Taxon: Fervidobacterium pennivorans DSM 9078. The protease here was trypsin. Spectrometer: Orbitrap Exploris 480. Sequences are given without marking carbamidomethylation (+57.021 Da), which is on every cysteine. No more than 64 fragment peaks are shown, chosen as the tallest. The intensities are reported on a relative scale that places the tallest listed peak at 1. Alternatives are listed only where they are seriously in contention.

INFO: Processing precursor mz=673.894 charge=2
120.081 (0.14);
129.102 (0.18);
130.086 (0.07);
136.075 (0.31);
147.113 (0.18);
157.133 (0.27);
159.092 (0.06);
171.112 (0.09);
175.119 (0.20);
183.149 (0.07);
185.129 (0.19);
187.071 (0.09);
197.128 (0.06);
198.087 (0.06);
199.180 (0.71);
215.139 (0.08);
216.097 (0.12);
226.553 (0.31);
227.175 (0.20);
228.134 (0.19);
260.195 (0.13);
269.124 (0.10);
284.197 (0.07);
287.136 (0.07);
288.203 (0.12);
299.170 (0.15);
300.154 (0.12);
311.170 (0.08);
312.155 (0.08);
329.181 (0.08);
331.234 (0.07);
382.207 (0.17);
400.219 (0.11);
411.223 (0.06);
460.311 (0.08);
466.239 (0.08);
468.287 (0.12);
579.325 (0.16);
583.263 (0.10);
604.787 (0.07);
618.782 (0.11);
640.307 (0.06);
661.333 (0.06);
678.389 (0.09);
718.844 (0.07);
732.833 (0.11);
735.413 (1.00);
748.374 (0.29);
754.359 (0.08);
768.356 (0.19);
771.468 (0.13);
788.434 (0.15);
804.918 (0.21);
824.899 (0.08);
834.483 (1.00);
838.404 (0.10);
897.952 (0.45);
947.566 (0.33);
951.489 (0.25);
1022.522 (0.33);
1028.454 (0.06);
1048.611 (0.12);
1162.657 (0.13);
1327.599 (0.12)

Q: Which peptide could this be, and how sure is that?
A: LANTLVGVIYQR
Conf.: confident

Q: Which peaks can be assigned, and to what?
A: 136.075 is imm. Y; 157.133 is a2; 175.119 is y1; 185.129 is b2; 269.124 is internal-ANT-H2O; 287.136 is internal-ANT; 299.170 is b3; 311.170 is internal-NTL-H2O; 329.181 is internal-NTL; 382.207 is b4-H2O; 400.219 is b4; 466.239 is y3; 579.325 is y4; 678.389 is y5; 735.413 is y6; 834.483 is y7; 947.566 is y8; 1048.611 is y9; 1162.657 is y10

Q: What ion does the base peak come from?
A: That peak, m/z 735.413, is y6: the last 6 residues (GVIYQR), charge 1+.